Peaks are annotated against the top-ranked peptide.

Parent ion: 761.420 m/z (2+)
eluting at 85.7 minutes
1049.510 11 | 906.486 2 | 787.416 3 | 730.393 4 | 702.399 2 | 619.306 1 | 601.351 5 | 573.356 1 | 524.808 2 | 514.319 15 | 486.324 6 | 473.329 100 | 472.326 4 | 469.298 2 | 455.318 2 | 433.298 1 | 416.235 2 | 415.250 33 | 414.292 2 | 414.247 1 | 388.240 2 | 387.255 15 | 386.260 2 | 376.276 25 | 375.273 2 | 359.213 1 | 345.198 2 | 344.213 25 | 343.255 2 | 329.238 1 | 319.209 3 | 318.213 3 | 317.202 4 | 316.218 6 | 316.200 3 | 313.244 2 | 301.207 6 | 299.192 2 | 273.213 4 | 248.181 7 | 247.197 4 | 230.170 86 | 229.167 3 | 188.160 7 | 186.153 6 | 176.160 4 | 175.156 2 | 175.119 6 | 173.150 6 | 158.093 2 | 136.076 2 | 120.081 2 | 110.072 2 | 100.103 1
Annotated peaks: 120.081: Imm-F | 230.170: intact tag | 316.218: a1 | 344.213: b1 | 376.276: y1 | 387.255: a2 | 415.250: b2 | 455.318: y2-H2O | 473.329: y2 | 486.324: a3 | 514.319: b3 | 573.356: a4 | 601.351: b4 | 702.399: a5 | 730.393: b5 | 787.416: b6 | 1049.510: b8
Possible peptides:
1. [+229.1629]-NAVSEGFDPK[+229.1629], confident
Modified residues: a TMT 6/10/11-plex tag on the N-terminus and a TMT 6/10/11-plex tag on K10
Monoisotopic mass: 1520.8241 Da
Backbone bonds with an ion: 8 of 9
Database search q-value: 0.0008
Protein: 4-hydroxy-3-methylbut-2-enyl diphosphate reductase (EMIHUDRAFT_112566, R1EYP7)
Observed mass: 1520.825 Da
Order not shown by the fragments: F7-D8

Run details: Sample: Emiliania huxleyi. Cleavage enzyme: trypsin. Acquisition details: instrument Q Exactive HF, fragmentation HCD.